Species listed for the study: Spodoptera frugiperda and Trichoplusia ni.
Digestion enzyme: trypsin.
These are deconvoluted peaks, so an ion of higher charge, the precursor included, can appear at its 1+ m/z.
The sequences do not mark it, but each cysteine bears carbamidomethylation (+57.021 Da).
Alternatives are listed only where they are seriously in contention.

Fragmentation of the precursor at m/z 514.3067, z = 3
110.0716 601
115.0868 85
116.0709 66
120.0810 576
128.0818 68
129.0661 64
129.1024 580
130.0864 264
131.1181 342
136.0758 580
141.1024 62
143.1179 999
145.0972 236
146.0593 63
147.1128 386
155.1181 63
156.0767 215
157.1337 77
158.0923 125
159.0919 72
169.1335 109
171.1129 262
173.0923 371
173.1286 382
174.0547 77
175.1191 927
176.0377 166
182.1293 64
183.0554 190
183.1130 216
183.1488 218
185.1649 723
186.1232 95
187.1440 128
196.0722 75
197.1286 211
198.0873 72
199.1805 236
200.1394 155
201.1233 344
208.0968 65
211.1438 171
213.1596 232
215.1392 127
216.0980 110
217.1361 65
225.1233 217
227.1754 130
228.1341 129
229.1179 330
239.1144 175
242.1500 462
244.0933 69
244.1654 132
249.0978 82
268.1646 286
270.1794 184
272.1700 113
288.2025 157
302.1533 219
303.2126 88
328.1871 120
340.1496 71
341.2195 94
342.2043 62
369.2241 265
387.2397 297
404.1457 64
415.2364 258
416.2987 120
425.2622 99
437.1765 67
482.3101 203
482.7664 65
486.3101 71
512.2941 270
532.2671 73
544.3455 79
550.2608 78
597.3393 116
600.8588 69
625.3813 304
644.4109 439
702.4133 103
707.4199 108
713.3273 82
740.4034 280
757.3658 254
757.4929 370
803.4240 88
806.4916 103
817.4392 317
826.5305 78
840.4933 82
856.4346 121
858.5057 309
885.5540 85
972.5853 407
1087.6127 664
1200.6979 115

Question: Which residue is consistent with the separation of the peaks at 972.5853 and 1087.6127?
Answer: The two peaks differ by 115.0274; this matches aspartate (D), residue mass 115.0269.

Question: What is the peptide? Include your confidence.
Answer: IQVIDSQIEVLKR
ID confidence: very high

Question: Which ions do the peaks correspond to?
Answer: 175.12 y1, 1087.61 y9, 242.15 b2, 644.41 y5, 972.59 y8, 757.49 y6, 225.12 b2-NH3, 200.14 y3-NH3++, 158.09 y1-NH3, 328.19 VID internal, 416.30 y3, 1200.70 y10, 341.22 b3, 303.21 y2, 885.55 y7, 342.20 IEV internal